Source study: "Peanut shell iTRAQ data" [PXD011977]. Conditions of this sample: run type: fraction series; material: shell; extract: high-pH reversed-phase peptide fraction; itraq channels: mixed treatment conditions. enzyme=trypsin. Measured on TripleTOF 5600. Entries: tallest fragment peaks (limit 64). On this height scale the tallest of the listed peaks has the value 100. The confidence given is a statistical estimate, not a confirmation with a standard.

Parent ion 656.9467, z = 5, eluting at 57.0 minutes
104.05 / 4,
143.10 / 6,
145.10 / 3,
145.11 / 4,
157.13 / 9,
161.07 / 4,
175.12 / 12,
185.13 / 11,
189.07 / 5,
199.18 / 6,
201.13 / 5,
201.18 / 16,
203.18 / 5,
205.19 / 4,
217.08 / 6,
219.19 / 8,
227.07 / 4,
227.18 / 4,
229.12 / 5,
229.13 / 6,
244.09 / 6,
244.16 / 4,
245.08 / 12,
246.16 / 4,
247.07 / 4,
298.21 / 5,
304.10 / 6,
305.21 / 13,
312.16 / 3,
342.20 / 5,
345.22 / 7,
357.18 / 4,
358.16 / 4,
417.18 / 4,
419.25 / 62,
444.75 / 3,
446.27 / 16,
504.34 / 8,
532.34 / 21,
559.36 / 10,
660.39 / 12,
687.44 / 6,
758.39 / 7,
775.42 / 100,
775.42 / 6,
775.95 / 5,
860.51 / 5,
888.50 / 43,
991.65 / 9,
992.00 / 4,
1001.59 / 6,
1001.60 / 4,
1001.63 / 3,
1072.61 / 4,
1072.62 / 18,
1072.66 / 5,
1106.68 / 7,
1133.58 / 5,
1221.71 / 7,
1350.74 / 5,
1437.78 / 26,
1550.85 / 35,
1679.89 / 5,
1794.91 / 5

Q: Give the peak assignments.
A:
imm(M): 104.05
internal IA-CO: 157.13
internal GM-CO: 161.07
y1: 175.12
internal IA: 185.13
internal GM: 189.07
internal II-CO: 199.18
internal LS: 201.13
internal SE: 217.08
internal DE-H2O: 227.07
internal II: 227.18
internal DI: 229.12
y2-NH3: 229.13
internal QD: 244.09
internal DE: 245.08
y2: 246.16
internal MD: 247.07
internal IIA: 298.21
internal GMD: 304.10
tag ion: 305.21
internal DII: 342.20
y3: 345.22
internal LQD: 357.18
internal DEL: 358.16
internal LGMD: 417.18
b1: 419.25
y4: 446.27
a2: 504.34
b2: 532.34
y5: 559.36
b3: 660.39
b4-NH3: 758.39
b4: 775.42
a5: 860.51
b5: 888.50
y6: 991.65
y15(2+): 992.00
b6: 1001.59
b7: 1072.62
y7: 1106.68
y8: 1221.71
y9: 1350.74
y10: 1437.78
y11: 1550.85
y12: 1679.89
y13: 1794.91

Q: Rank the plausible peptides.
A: (itraq8)-NLQDIIAILGMDELSEDDK(itraq8)LTVAR, 0.99